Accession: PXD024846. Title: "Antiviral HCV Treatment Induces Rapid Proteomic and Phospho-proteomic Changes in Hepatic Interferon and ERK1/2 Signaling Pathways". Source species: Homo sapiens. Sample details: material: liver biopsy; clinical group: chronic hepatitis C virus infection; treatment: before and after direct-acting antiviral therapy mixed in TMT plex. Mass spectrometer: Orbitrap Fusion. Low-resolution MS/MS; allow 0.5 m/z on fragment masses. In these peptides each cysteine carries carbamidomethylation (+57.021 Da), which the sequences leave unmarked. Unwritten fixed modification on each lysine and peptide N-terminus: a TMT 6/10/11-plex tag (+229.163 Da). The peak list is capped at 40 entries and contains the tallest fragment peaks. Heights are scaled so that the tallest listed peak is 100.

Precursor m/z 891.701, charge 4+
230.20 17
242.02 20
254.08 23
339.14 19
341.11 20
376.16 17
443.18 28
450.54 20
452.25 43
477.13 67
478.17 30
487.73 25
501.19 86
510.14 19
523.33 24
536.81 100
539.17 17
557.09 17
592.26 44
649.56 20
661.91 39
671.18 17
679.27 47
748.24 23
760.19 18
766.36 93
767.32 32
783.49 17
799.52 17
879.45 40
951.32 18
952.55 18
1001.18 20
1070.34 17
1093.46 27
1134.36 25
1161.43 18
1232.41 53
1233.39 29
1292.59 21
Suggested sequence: unassigned
Neutral mass: 3562.775 Da